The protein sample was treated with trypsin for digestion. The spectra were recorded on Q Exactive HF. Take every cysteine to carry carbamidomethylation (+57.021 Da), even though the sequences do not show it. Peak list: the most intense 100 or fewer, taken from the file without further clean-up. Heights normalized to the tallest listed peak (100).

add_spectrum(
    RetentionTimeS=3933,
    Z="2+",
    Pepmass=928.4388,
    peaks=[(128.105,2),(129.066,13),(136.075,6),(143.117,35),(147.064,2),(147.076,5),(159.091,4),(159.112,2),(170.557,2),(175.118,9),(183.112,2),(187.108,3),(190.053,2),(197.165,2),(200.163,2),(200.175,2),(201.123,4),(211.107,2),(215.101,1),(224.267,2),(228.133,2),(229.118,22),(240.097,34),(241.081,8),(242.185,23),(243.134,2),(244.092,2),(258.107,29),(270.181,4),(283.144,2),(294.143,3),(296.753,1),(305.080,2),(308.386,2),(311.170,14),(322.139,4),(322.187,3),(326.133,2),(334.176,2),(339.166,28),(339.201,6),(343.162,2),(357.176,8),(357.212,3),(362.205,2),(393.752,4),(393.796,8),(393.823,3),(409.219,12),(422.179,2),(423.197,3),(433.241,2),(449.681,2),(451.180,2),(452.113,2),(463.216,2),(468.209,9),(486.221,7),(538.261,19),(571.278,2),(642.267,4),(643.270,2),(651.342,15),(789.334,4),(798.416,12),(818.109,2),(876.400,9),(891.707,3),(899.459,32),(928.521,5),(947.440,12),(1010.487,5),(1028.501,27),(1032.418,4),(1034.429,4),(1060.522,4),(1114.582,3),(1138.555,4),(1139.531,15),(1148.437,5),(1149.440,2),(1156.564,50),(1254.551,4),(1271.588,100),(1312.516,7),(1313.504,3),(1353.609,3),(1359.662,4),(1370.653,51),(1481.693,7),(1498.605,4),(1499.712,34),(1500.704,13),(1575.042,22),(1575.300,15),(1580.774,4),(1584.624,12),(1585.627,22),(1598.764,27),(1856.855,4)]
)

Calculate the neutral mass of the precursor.
That works out to 1854.863 Da: (m/z − 1.00728) × 2.

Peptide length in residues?
Its length is 15 residues.

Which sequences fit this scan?
EQVEVDQETFIESFR
Assignment confidence: 0.99

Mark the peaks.
y1 = 175.118; internal-VD-CO = 187.108; internal-VE-CO = 201.123; internal-VE-H2O = 211.107; internal-VD = 215.101; internal-QV = 228.133; internal-VE = 229.118; b2-H2O = 240.097; b2-NH3 = 241.081; internal-IE = 243.134; internal-DQ = 244.092; b2 = 258.107; y2 = 322.187; b3-H2O = 339.166; internal-VDQ = 343.162; b3 = 357.176; internal-TFI = 362.205; y3 = 409.219; b4-H2O = 468.209; b4 = 486.221; y4 = 538.261; y5 = 651.342; y6 = 798.416; y7 = 899.459; y8-H2O = 1010.487; y8 = 1028.501; y9-H2O = 1138.555; y9-NH3 = 1139.531; y9 = 1156.564; y10-NH3 = 1254.551; y10 = 1271.588; y11 = 1370.653; y12-H2O = 1481.693; y13 = 1598.764